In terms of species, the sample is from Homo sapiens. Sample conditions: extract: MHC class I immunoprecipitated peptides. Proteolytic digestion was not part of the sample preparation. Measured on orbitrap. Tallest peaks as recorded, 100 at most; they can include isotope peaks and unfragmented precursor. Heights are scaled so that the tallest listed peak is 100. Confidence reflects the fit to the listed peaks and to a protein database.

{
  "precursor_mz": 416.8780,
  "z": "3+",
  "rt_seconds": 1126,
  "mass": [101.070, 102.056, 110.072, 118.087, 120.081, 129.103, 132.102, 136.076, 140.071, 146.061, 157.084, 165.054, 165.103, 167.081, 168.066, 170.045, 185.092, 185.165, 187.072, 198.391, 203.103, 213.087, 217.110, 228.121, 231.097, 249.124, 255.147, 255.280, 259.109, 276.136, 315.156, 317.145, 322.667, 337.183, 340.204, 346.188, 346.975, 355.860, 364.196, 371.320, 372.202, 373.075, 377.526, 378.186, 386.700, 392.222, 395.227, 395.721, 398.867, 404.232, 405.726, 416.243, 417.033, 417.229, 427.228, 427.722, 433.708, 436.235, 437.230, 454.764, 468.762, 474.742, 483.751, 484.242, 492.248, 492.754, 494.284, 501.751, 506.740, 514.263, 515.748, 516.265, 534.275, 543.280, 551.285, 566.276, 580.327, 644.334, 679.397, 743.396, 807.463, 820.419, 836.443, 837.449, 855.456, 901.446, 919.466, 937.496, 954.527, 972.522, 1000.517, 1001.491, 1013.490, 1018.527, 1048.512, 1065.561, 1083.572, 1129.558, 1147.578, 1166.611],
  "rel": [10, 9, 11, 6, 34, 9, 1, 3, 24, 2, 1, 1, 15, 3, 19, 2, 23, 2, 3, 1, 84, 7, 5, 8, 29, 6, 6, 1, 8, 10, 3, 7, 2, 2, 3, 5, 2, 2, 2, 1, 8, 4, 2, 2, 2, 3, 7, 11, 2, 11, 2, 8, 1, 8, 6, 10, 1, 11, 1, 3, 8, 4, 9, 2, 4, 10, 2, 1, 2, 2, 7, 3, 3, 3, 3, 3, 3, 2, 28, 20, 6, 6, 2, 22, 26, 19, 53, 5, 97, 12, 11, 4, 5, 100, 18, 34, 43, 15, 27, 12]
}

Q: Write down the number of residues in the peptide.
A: It contains 10 residues.

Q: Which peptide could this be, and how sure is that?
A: TEFQGKRM[Oxidation]HV (prob. 99%)

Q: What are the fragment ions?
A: y1 118.087; y2 255.147; y6 743.396; y6++ 372.202; y7++ 436.235; y8 1018.527; y9 1147.578; b2 231.097; b9++ 566.276; y4-CH4SO 494.284; y6-CH4SO++ 340.204; y7-CH4SO 807.463; y7-NH3++ 427.722; y8-CH4SO 954.527; y8-NH3 1001.491; y9-CH4SO 1083.572; y9-H2O 1129.558; b2-H2O 213.087; a2 203.103; imm(Q) 101.070; imm(E) 102.056; imm(H) 110.072; imm(F) 120.081

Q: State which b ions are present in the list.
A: b2 and b9.

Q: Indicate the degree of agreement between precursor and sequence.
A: The error is +3.3 ppm, given a calculated m/z of 416.8766.

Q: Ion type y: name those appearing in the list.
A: y1, y2, y6, y7, y8 and y9.